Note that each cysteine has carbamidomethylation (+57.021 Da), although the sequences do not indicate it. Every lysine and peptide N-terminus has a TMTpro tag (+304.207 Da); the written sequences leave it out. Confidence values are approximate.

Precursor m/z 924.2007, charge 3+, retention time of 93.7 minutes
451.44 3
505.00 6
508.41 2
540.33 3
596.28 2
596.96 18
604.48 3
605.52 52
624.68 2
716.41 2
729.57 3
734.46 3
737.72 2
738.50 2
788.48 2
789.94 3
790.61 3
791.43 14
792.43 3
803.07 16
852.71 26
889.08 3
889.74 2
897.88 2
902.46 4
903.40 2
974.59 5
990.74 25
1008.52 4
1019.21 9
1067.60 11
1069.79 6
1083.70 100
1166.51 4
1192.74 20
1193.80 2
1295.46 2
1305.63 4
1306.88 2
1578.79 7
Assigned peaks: b15²⁺ (1083.70), y3 (605.52), b11²⁺ (852.71), b13²⁺ (990.74), b6 (1192.74), b6²⁺ (596.96), b10²⁺ (803.07), y5 (791.43), y7 (1067.60), b14²⁺ (1019.21), y12 (1578.79), b4²⁺ (505.00), y8 (1166.51), y6-H2O (902.46), y12²⁺ (789.94), b5²⁺ (540.33), y1 (451.44), y4 (734.46), b9-H2O²⁺ (729.57), y5 13C (792.43), y2 (508.41), b6 13C (1193.80), y6-H2O 13C (903.40), b9²⁺ (738.50)
Proposed peptides: {"KVGDAIPSVEVFEGEPGK": 0.99}
Mods: only the fixed ones | Error: +2.5 ppm | Intensity explained: 88% | Termini: one end was not made by the enzyme | Order taken from the database: K1-D4, P7-V9, F12-E13

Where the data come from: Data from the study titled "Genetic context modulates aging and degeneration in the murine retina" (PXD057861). The sample analysed here came from Mus musculus. Recorded for this sample: material: retina; mixed conditions: nine mouse strains at 4, 12 and 18 months, both sexes, plus pooled carrier channel. Digested with trypsin. Instrument and fragmentation method: Orbitrap Eclipse, CID. The fragment scans are low resolution (about ±0.5 m/z).